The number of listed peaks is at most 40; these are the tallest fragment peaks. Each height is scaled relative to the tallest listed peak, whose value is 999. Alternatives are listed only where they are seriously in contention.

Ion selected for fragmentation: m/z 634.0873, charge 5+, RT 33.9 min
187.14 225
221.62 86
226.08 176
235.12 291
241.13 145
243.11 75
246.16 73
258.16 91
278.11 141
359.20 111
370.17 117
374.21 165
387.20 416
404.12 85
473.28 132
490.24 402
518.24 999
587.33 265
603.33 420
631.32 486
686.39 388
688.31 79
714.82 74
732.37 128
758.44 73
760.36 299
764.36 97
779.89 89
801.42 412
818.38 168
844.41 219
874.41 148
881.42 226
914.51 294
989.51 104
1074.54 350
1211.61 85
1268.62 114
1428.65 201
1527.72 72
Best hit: TREMIENC(cam)ENQPHVC(cam)GHC(cam)LDVNVQAR (firm, 99%)
Chemical formula: C126H204N44O44S4
Theoretical neutral mass: 3165.3961 Da
Mass error: +1.3 ppm
Explained intensity: 84%
From protein: Uncharacterized protein (LMXM_31_0350, E9B2F6)
Position in protein: 220-245
Residues the ladder does not order: T1-R2, C8-Q11, P12-H13, A25-R26
Matched peaks: int(PH) 235.12, b2-NH3 241.13, int(NQ) 243.11, y2 246.16, b2 258.16, a3 359.20, b3-NH3 370.17, y3 374.21, b3 387.20, int(ENC(cam)) 404.12, y4 473.28, a4 490.24, b4 518.24, y5 587.33, a5 603.33, b5 631.32, y6 686.39, y12++ 714.82, a6 732.37, b6 760.36, y13++ 764.36, y7 801.42, b7 874.41, y15++ 881.42, y8 914.51, y9 1074.54, y10 1211.61, y11 1268.62, y12 1428.65, y13 1527.72

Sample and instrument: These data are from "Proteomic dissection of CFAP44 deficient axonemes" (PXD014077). Sample: Leishmania mexicana MHOM/GT/2001/U1103. Sample conditions: strain: MHOM/GT/2001/U1103 Cas9 T7; material: flagellar skeletons (axonemes) of promastigotes; genotype: parental (Cas9 T7); extract: detergent- and salt-insoluble flagellar skeleton fraction. Proteins were subjected to digestion with trypsin. Instrument = Q Exactive; fragmentation = HCD.